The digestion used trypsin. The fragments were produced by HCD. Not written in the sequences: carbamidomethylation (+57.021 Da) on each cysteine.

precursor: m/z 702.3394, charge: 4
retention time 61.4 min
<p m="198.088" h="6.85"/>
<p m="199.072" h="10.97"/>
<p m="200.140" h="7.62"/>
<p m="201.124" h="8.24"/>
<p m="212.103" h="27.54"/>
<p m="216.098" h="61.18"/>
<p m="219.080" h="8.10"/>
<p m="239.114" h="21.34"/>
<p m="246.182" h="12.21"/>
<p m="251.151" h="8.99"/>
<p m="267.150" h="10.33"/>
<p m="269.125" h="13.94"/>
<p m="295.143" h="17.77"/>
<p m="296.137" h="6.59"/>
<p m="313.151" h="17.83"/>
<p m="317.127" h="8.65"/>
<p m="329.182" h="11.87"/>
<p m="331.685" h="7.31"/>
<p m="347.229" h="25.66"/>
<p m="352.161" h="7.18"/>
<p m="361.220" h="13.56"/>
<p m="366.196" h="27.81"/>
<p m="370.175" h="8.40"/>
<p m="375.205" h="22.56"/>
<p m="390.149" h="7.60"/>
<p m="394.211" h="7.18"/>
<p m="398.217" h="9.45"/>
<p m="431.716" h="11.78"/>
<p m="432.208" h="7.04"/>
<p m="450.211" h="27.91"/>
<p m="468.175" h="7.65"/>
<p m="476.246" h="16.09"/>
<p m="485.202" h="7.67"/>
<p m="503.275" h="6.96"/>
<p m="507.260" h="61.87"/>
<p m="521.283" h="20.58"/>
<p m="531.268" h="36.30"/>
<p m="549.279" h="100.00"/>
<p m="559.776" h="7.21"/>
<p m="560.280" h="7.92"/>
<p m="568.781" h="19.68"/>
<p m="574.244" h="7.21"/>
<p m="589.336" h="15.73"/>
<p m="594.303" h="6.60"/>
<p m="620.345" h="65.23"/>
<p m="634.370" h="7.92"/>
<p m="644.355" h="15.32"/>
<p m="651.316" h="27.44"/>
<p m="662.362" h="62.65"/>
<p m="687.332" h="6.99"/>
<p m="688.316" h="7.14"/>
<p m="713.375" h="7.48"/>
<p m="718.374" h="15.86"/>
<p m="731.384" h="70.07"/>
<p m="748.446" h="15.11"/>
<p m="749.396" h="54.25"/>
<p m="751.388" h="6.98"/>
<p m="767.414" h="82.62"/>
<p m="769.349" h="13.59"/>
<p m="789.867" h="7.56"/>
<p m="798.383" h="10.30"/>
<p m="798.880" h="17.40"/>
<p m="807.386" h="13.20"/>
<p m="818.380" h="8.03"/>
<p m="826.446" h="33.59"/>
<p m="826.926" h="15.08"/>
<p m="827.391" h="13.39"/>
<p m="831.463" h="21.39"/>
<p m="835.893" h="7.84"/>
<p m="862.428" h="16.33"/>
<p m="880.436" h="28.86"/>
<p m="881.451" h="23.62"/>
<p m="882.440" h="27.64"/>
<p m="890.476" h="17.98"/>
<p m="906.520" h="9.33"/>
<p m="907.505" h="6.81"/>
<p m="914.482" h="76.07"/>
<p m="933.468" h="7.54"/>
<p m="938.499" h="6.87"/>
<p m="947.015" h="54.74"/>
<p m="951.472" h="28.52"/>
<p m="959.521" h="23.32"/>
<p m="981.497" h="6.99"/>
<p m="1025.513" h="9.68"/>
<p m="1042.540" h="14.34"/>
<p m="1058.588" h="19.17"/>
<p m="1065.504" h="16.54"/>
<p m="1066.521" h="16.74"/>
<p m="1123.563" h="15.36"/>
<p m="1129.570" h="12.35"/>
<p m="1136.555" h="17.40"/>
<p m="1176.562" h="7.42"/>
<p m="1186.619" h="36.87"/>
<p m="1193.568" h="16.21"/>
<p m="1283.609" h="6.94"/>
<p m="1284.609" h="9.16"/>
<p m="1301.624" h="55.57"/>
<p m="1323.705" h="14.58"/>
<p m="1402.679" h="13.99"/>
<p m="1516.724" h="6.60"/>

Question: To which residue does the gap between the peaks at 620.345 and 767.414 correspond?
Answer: Observed 147.069, residue mass 147.068, matched to phenylalanine (F).

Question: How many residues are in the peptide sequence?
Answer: It contains 27 residues.

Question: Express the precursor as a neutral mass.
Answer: Evaluating 4 × (m/z − 1.00728) gives 2805.328 Da.

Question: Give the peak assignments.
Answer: int(NT-H2O) = 198.088, int(LS) = 201.124, int(PN) = 212.103, int(NT) = 216.098, int(SM) = 219.080, b(2) = 239.114, y(2) = 246.182, int(FF-CO) = 267.150, int(GPN) = 269.125, int(FF) = 295.143, b(3) = 296.137, int(PNT) = 313.151, int(MAN) = 317.127, b(7)^2+ = 331.685, y(3) = 347.229, b(8)-H2O^2+ = 366.196, int(GPNT) = 370.175, b(8)^2+ = 375.205, b(9)-H2O^2+ = 431.716, b(5) = 450.211, int(PNTN[Deamidated]G) = 485.202, y(4) = 507.260, a(6) = 521.283, b(6)-H2O = 531.268, b(6) = 549.279, b(12)-H2O^2+ = 559.776, b(12)-H2O^2+ isotope = 560.280, b(12)^2+ = 568.781, y(5) = 620.345, a(7) = 634.370, b(7)-H2O = 644.355, y(11)^2+ = 651.316, b(7) = 662.362, b(8)-H2O = 731.384, b(8) = 749.396, y(6) = 767.414, y(14)-H2O^2+ = 798.383, y(14)-NH3^2+ = 798.880, y(14)^2+ = 807.386, y(15)-NH3^2+ = 827.391, y(15)^2+ = 835.893, b(9)-H2O = 862.428, b(9) = 880.436, y(7) = 914.482, b(10)-H2O = 933.468, b(10) = 951.472, y(8)-NH3 = 1025.513, y(8) = 1042.540, y(9) = 1129.570, b(12) = 1136.555, b(13) = 1193.568, y(11)-H2O = 1283.609, y(25)^2+ = 1284.609, y(11) = 1301.624, y(12) = 1402.679, y(13) = 1516.724

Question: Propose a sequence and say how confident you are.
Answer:
  HTGPGVLSMANAGPNTN[Deamidated]GSQFFLCTVK (confidence 95%)

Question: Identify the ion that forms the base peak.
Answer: The ion observed at m/z 549.279 is b(6). It represents the first 6 residues (HTGPGV), charge 1+.